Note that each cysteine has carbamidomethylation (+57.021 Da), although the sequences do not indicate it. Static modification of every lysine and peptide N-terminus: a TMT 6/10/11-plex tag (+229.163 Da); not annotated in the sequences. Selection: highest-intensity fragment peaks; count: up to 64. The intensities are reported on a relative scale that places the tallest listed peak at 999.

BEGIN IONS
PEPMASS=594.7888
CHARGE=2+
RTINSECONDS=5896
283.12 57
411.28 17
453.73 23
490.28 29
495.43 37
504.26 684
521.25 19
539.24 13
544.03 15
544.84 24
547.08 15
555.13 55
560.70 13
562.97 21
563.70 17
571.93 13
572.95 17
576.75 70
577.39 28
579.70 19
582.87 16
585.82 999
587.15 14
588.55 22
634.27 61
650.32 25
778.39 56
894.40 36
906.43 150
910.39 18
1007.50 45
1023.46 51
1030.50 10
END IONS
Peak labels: y2+ +TY 283.12; b4+ 778.39; b5+ +Q 906.43; b6+ +T 1007.50; b2-NH3+ 504.26; prec-H2O++ 585.82
Top hit: QYEQQTY
How sure: 98%
Mods: only the fixed ones; Formula: C50[13C]4H78N11[15N]O18; Calculated monoisotopic mass: 1187.5662 Da; Precursor mass error: -2.6 ppm; Intensity explained: 74%; Cleavages seen: 3 of 6; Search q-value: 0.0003; Protein's organism: Rattus norvegicus; Specificity: one end was not made by the enzyme

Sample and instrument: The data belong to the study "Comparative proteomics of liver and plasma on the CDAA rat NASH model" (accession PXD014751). The sample was prepared from Rattus norvegicus. Sample details: strain: Han Wistar (RjHan:WI); time: 12 weeks on diet; diet: CDAA and CSAA animals mixed in one TMT plex. Digestion enzyme: trypsin. Precursors were fragmented using CID; instrument: Orbitrap Fusion Lumos. Fragment tolerance: 0.5 m/z.